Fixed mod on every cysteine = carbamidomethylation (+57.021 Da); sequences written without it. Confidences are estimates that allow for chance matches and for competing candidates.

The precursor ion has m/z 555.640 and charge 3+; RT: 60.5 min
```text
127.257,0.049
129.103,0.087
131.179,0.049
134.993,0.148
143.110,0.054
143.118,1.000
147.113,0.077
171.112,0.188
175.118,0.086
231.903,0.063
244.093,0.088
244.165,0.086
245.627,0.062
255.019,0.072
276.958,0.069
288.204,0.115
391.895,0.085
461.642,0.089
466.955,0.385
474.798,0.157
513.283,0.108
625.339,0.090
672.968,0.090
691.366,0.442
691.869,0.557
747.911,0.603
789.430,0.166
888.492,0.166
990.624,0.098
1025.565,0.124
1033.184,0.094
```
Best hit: GILN(+0.98)QLHVQLMELR
Reliability: 0.60
Alternatives: GILNQ(+0.98)LHVQLMELR 0.35
Positional isomers that this scan does not fully resolve.
Protein's organism: Homo sapiens
Precursor neutral mass: 1663.898 Da
What each peak is, taking the likeliest candidate: a2 = 143.118 | b2 = 171.112 | y1 = 175.118 | int(N(+0.98)Q) = 244.093 | y2 = 288.204 | y8++ = 513.283 | y10-NH3++ = 625.339 | y11++ = 691.366 | y11++ iso1 = 691.869 | y12++ = 747.911 | y6 = 789.430 | y7 = 888.492 | y8 = 1025.565

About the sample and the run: Origin (species): Homo sapiens. Digestion was done with trypsin. Spectra were acquired by HCD fragmentation.